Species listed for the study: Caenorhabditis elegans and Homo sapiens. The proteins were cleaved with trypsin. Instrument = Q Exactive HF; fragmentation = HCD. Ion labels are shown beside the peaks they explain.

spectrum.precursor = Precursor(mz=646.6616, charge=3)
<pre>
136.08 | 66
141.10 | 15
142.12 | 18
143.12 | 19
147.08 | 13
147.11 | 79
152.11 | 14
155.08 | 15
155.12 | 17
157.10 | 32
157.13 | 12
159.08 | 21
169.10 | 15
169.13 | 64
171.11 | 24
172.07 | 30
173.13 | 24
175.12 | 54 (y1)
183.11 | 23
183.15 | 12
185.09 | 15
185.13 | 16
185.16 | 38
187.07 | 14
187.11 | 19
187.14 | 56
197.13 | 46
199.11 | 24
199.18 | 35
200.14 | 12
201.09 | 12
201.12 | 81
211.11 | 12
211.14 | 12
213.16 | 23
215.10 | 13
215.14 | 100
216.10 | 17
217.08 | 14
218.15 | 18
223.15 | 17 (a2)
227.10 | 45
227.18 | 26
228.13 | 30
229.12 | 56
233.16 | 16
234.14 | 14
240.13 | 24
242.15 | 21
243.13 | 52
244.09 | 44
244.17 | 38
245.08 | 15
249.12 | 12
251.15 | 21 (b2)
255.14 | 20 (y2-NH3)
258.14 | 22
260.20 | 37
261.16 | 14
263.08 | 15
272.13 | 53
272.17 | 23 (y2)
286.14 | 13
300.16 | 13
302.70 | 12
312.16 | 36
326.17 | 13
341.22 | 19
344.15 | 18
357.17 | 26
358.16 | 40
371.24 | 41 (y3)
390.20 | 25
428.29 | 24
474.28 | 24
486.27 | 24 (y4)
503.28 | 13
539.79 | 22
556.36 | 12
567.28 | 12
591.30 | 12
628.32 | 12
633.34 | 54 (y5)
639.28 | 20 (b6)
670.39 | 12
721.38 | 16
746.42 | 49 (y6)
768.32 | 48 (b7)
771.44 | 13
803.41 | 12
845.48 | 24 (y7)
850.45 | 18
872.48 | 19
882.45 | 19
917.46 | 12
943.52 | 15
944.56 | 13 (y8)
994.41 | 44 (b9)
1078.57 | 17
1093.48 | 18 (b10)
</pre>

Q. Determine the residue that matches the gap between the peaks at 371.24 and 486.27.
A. The gap equals 115.03 and corresponds to aspartate (D), which has a residue mass of 115.03.

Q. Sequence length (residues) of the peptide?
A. Number of residues: 17.

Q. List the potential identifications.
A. HIDGTDEPEVVIFDVPR
P(correct): 99%

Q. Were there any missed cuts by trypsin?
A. None were missed.

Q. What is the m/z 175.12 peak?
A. Ion: y1. m/z: 175.12. Corresponds to the last residue (R), charge 1+.

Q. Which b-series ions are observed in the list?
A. b2, b6, b7, b9 and b10.